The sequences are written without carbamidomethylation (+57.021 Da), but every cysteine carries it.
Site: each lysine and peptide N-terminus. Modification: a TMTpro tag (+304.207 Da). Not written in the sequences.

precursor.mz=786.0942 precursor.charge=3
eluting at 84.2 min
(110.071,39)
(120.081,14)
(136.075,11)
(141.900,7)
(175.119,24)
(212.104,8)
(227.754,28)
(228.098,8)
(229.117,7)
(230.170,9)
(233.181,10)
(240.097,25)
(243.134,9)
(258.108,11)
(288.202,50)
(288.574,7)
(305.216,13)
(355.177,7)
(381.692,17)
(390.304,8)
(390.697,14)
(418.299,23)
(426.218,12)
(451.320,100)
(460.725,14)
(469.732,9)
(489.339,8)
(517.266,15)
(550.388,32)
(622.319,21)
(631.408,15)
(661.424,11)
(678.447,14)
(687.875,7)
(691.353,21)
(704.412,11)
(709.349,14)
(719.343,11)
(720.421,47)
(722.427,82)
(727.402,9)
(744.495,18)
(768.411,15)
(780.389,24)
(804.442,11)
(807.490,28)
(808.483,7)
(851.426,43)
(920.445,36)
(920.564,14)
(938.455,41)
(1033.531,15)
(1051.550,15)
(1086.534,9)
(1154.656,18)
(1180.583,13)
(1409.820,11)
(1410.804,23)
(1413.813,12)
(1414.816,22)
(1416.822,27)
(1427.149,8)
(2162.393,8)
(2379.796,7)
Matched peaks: [(451.32, "y1"), (550.39, "y2"), (678.45, "y3"), (807.49, "y4"), (622.32, "b3"), (709.35, "b4"), (780.39, "b5"), (851.43, "b6"), (938.46, "b7"), (1051.55, "b8"), (1180.58, "b9"), (661.42, "y3-NH3"), (920.45, "b7-H2O"), (1033.53, "b8-H2O"), (305.22, "whole tag")]
Proposed sequence: MADSAASLEQQLEQVK (0.99)
PTMs: only the fixed ones | Chemical formula: C88[13C]14H172N22[15N]4O34S | Intensity explained: 34% | Source protein: Golgin subfamily A member 3 (GOLGA3, Q08378) | Taxon: Homo sapiens | Precursor neutral mass: 2355.261 Da | Order not fixed by the main ion series: M1-D3, Q10-L12

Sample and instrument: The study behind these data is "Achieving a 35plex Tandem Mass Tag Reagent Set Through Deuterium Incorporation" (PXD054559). Species: Homo sapiens. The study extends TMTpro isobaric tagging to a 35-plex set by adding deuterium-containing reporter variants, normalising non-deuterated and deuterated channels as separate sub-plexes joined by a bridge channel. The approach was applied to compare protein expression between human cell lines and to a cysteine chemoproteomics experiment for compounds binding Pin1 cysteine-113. Sample details: material: cells. Digestion protease: trypsin. Frag. method: HCD.